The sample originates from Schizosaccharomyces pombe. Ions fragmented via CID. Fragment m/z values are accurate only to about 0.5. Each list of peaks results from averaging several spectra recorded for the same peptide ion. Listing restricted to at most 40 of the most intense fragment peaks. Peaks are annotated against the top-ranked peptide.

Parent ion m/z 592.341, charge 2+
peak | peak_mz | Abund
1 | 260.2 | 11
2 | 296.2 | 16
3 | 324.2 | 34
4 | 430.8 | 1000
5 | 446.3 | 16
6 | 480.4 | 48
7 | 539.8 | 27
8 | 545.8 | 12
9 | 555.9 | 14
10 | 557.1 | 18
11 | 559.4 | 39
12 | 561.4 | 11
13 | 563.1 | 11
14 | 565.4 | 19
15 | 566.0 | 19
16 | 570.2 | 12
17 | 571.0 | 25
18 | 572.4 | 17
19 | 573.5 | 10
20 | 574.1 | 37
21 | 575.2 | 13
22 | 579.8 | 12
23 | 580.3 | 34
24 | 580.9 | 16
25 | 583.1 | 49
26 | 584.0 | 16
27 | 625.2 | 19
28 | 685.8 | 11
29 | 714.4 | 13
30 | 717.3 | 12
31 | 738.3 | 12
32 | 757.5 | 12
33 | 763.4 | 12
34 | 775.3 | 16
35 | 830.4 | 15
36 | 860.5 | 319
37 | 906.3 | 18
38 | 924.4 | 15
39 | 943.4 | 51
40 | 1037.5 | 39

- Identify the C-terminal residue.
  It is lysine (K).

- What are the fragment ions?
  324.2 is b3; 430.8 is y8++; 480.4 is y9++; 559.4 is y5; 860.5 is y8; 1037.5 is b10

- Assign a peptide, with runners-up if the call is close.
  Q(pyro)LVPGM(ox)LSVLK, probability 99%

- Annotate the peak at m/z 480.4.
  m/z 480.4 represents y9++, namely the last 9 residues (VPGMLSVLK), charge 2+.

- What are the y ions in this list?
  y5, y8 and y9.

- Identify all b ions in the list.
  b3 and b10.

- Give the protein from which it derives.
  Sterol-4-alpha-carboxylate 3-dehydrogenase erg26, decarboxylating (erg26, O43050), residues 180 to 190.